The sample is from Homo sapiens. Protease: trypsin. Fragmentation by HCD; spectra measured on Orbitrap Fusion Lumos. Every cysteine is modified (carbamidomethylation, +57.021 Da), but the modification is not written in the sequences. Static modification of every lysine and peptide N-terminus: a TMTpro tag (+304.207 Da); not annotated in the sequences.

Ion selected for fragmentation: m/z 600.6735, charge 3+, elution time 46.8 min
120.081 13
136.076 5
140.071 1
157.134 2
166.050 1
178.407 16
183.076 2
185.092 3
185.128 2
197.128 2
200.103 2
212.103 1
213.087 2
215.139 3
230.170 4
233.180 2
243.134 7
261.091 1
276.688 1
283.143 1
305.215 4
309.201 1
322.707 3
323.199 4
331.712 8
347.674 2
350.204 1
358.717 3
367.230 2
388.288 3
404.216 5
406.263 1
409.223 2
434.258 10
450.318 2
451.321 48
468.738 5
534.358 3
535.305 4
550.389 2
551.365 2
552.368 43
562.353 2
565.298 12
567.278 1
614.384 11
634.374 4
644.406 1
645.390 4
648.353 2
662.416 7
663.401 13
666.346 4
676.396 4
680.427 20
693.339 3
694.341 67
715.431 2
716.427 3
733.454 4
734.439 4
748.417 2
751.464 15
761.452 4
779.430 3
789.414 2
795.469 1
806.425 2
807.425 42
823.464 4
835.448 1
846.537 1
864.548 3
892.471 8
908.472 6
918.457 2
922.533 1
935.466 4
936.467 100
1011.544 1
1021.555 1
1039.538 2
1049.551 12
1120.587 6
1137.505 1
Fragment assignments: 451.321 is y1 +K; 552.368 is y2 +T; 276.688 is y2^2; 680.427 is y3 +Q; 751.464 is y4 +A; 864.548 is y5 +L; 434.258 is b1 +E; 565.298 is b2 +M; 694.341 is b3 +E; 807.425 is b4 +L; 936.467 is b5 +E; 1049.551 is b6 +L; 1120.587 is b7 +A; 534.358 is y2-H2O; 662.416 is y3-H2O; 663.401 is y3-NH3; 331.712 is y3-H2O^2; 733.454 is y4-H2O; 734.439 is y4-NH3; 367.230 is y4-H2O^2; 846.537 is y5-H2O; 789.414 is b4-H2O; 918.457 is b5-H2O; 406.263 is a1; 666.346 is a3; 779.430 is a4; 908.472 is a5; 1021.555 is a6; 157.134 is int(LA-CO); 185.128 is int(LA); 200.103 is int(AQ); 215.139 is int(EL-CO); 243.134 is int(EL); 261.091 is int(ME); 305.215 is tag ion
Putative peptide: EMELELAQTK, probability 99%
Mods: only the fixed ones
Error: -0.5 ppm
Bonds covered: 9 of 9
Precursor neutral mass: 1798.999 Da
Order not fixed by the main ion series: none